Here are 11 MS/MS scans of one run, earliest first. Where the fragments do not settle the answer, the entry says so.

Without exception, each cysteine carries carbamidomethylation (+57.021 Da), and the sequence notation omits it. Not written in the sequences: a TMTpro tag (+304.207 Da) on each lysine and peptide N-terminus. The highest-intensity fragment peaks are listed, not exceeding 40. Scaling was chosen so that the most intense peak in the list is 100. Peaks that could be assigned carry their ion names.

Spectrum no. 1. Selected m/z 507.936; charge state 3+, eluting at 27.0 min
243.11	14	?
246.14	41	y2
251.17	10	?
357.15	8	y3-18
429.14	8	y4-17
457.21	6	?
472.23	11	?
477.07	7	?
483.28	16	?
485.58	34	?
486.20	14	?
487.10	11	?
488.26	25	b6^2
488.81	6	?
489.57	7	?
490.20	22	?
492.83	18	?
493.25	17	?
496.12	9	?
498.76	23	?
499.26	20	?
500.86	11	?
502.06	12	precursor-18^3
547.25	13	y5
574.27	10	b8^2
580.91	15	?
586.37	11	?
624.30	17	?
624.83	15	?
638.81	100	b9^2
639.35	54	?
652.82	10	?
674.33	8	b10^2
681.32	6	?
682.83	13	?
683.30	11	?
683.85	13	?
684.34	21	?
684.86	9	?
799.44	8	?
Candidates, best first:
* REAQADTAEAR (0.90)

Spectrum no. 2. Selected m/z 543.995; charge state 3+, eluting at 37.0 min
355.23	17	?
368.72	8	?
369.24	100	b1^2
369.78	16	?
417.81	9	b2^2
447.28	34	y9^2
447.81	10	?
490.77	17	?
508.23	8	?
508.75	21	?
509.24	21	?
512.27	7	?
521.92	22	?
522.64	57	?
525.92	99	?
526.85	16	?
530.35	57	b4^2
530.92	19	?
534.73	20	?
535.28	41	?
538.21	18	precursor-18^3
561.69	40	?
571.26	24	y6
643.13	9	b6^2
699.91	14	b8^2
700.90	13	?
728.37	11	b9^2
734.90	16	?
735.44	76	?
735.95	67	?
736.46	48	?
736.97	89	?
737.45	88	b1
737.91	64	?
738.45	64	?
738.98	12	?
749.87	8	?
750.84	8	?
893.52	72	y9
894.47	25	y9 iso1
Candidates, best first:
* KPPQPQGGGR (0.99)

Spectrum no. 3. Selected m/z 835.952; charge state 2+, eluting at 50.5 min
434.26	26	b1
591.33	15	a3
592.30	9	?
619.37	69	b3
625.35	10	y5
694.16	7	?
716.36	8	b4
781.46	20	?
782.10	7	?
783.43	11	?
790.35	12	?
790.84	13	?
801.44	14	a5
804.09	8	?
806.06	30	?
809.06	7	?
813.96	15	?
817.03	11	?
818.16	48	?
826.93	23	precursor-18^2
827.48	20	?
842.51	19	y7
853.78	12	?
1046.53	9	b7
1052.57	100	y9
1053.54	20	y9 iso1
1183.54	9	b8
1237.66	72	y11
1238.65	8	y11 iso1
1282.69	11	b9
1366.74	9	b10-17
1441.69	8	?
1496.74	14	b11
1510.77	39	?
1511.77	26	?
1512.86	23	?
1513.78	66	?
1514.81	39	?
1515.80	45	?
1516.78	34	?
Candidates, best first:
* EGQPIGCHVTLR (0.99)

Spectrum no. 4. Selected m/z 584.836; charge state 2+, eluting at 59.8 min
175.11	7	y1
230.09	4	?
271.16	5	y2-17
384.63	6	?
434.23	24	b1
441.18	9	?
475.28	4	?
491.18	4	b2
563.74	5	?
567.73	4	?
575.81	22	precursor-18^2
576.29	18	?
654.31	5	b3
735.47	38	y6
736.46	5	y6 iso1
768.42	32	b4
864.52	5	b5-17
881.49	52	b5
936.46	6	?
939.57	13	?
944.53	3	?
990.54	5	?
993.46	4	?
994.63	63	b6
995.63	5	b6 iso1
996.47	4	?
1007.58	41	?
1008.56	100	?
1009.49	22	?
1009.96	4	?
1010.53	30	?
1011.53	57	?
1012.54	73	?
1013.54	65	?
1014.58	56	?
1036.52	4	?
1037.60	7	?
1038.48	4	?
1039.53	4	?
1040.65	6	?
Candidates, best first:
* EGYNLIR (0.99)

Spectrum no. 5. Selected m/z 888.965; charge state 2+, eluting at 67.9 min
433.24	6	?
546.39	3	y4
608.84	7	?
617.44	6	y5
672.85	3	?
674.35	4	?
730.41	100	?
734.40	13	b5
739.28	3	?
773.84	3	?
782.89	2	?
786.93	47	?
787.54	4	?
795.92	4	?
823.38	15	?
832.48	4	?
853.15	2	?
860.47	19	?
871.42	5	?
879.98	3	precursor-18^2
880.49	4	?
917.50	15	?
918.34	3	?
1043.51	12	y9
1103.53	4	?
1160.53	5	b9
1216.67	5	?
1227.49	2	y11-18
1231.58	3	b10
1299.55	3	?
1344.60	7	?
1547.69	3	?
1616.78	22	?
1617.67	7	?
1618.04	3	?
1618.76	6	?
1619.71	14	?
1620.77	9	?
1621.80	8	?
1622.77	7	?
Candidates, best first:
* GIGSDPLTDAEIER (0.55)
* anything else (0.45)

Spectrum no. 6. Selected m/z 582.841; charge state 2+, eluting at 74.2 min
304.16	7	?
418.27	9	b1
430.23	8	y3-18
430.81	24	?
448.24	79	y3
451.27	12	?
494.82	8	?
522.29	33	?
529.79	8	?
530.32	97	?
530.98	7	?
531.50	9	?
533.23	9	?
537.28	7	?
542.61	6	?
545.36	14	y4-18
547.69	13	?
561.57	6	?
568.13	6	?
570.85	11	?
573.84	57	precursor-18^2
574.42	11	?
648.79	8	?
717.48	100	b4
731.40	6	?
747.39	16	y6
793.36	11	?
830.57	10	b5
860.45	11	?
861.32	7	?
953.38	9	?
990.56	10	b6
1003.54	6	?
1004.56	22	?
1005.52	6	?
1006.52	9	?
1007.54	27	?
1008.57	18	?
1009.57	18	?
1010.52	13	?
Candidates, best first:
* LLADICR (0.98)

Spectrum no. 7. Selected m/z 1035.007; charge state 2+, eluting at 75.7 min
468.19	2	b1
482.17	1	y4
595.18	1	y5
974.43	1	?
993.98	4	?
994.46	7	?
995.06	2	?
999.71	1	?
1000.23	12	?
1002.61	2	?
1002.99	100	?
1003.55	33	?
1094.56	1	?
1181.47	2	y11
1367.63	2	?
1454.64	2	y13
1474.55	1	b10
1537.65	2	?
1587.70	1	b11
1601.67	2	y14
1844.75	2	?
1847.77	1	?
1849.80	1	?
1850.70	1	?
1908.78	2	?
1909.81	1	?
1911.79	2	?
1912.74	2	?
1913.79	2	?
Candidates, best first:
* YM[Oxidation]SWSNTNGLLGSYR (0.90)

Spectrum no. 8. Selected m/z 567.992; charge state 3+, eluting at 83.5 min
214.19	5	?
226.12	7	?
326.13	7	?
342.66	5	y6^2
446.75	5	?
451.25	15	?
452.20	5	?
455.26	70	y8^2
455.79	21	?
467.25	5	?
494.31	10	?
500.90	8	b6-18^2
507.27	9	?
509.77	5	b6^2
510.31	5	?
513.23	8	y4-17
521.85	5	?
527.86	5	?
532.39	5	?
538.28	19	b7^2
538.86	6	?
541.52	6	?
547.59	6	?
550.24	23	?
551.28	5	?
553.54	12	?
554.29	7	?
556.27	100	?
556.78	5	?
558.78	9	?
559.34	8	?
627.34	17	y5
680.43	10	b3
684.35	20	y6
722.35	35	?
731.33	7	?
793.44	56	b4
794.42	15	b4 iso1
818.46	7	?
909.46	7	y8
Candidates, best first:
* LFDLPQGPINQR (0.90)

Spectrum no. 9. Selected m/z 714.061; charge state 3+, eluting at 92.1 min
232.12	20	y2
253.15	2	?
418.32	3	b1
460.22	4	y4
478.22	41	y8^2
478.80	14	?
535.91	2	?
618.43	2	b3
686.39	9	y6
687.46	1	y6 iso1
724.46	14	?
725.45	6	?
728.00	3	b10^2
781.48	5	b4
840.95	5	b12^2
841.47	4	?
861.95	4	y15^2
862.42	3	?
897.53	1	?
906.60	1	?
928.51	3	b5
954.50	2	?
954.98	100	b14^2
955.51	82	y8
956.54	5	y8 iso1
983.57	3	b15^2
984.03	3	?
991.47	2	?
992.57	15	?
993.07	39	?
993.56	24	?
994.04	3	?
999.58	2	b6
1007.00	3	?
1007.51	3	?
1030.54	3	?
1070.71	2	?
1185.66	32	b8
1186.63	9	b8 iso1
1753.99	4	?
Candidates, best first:
* ISIYFAADLRPELDGR (0.99)

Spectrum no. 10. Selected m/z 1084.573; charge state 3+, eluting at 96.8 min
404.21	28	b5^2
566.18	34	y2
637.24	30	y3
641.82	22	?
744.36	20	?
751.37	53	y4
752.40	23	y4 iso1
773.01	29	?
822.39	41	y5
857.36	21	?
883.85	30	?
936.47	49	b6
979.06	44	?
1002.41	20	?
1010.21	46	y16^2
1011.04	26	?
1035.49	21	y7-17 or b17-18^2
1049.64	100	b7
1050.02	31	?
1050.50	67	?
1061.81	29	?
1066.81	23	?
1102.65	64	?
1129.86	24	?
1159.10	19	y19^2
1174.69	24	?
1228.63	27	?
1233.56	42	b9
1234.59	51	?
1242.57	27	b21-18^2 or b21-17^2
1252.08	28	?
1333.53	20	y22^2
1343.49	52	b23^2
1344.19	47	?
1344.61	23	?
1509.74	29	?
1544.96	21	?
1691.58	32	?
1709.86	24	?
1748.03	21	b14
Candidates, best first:
* APNGYELPSPNVFGPLELTEANADK (0.90)

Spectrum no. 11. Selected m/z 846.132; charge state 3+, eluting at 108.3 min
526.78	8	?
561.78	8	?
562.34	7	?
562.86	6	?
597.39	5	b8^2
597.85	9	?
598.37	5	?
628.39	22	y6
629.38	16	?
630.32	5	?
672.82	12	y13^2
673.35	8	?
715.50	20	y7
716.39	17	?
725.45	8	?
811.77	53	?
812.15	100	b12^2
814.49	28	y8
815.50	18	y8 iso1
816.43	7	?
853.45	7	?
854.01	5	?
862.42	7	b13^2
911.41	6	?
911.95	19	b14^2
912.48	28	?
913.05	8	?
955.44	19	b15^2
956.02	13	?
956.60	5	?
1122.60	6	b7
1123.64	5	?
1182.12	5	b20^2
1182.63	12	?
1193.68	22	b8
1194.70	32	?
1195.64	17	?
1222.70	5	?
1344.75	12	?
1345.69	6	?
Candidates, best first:
* FELPFLAAPMDSVVSPATAIR (0.90)

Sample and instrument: The sample is from Streptomyces formicae. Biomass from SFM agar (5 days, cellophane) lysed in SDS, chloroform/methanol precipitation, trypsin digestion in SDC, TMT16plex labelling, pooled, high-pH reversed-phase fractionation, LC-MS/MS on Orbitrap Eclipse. Sample details: material: whole-cell biomass; medium: SFM agar; time: 5 days growth. The proteins were cleaved with trypsin. The instrument was Orbitrap Eclipse, and the fragmentation method was CID. MS2 resolution: low (0.5 m/z tolerance).